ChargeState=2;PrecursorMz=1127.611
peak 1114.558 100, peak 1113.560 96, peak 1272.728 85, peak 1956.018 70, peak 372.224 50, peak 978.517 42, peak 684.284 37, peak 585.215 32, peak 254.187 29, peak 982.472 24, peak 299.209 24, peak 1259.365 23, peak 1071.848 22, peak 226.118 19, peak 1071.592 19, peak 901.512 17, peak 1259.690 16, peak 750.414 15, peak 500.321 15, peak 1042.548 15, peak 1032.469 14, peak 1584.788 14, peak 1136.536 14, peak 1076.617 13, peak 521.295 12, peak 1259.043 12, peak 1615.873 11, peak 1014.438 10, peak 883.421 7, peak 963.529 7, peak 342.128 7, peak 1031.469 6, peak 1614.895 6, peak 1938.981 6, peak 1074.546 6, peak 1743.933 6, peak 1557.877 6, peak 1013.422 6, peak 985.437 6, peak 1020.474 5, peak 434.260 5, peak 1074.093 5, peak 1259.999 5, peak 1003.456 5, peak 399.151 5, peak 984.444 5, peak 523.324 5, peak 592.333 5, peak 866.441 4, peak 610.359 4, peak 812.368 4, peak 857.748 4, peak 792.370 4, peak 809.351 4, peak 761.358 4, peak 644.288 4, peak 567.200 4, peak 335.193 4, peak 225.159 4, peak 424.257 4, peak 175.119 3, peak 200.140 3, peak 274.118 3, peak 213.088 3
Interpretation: [Carbamidomethyl]-LKPDEGGEVPVLNVSYKPQK
Confidence: 70%
Also possible: LK[Carbamidomethyl]PDEGGEVPVLNVSYKPQK, 15%
The fragments leave the site open.
Protein match: ATP-binding cassette sub-family E member 1 (ABCE1, P61221)
Location: 396-415
Neutral mass: 2253.207 Da
Assignments (best match): 372.224 y3, 500.321 y4, 750.414 y6, 963.529 y8, 1076.617 y9, 1272.728 y11, 1557.877 y14, 1614.895 y15, 1743.933 y16, 1956.018 y18, 978.517 y18++, 1042.548 y19++, 299.209 b2, 883.421 b8, 982.472 b9, 1938.981 y18-NH3, 342.128 int PDE, 399.151 int PDEG, 424.257 int PVLN, 523.324 int PVLNV, 585.215 int PDEGGE, 610.359 int PVLNVS

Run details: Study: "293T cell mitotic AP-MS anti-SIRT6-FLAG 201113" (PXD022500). Biological source: Homo sapiens. The sample: strain: HEK293T; material: cells; treatment: paclitaxel (mitotic arrest); time: mitosis; medium: DMEM with 10% fetal bovine serum; extract: anti-FLAG immunoprecipitation, in-gel digest. The protein sample was treated with trypsin for digestion. Measured on Q Exactive HF (HCD).